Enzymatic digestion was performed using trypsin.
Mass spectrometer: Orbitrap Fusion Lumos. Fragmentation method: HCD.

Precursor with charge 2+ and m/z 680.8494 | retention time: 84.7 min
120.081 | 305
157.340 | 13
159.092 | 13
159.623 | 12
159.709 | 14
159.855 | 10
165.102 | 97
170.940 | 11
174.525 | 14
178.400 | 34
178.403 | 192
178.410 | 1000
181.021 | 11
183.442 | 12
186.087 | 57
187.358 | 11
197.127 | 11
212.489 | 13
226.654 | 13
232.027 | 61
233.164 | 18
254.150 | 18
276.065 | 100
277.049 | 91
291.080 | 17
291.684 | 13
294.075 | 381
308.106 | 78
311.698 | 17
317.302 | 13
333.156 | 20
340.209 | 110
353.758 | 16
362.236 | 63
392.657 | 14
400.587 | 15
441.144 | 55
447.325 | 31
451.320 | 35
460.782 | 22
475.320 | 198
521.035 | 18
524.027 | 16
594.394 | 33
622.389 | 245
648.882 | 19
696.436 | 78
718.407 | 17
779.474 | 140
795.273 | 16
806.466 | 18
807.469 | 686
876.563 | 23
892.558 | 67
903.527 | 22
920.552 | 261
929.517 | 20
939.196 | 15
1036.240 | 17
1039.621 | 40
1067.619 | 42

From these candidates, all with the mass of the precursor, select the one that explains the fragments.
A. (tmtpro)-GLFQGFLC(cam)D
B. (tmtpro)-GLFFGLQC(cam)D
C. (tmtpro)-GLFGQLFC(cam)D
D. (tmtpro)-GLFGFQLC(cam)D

Option C: (tmtpro)-GLFGQLFC(cam)D.

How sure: confident, 99%
Peaks accounted for:
* 120.081 = imm F
* 186.087 = internal-GQ
* 276.065 = y_2-H2O
* 294.075 = y_2
* 308.106 = internal-FC(cam)
* 333.156 = internal-FGQ
* 362.236 = b_1
* 441.144 = y_3
* 447.325 = a_2
* 475.320 = b_2
* 594.394 = a_3
* 622.389 = b_3
* 779.474 = a_5
* 807.469 = b_5
* 892.558 = a_6
* 903.527 = b_6-NH3
* 920.552 = b_6
* 1039.621 = a_7
* 1067.619 = b_7